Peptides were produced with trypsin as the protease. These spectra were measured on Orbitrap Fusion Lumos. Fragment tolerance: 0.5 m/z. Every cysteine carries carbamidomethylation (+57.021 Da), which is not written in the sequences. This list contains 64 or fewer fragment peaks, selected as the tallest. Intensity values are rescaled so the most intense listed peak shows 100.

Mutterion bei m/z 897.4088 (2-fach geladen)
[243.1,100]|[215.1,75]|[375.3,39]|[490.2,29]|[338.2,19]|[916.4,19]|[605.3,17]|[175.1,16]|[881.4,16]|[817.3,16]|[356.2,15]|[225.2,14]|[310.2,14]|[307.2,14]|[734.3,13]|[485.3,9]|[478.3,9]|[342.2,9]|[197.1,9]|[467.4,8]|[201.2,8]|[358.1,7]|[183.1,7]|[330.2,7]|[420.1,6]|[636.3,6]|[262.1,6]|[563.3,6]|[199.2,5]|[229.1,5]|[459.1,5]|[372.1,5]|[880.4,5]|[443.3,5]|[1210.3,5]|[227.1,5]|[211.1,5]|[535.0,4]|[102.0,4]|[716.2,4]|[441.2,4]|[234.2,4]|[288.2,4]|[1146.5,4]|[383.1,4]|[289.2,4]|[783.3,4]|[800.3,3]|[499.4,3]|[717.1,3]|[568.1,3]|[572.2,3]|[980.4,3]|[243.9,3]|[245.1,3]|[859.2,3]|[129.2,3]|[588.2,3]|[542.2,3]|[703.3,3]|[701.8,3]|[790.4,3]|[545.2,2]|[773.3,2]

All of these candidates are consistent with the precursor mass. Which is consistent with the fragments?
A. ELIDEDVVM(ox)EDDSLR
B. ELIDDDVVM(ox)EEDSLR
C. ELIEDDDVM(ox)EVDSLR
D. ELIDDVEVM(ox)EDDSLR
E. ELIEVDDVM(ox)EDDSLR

ELIEVDDVM(ox)EDDSLR, listed as E. b and y ions matched: 11 for A, 9 for B, 7 for C, 11 for D and 13 for E.

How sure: 0.99
Fragment ions: 102.0 a1 | 175.1 y1 | 215.1 a2 | 225.2 b2-H2O | 243.1 b2 | 288.2 y2 | 338.2 b3-H2O | 356.2 b3 | 358.1 y3-NH3 | 375.3 y3 | 441.2 y7^2+ | 467.4 b4-H2O | 485.3 b4 | 490.2 y4 | 588.2 y5-NH3 | 605.3 y5 | 734.3 y6 | 881.4 y7 | 980.4 y8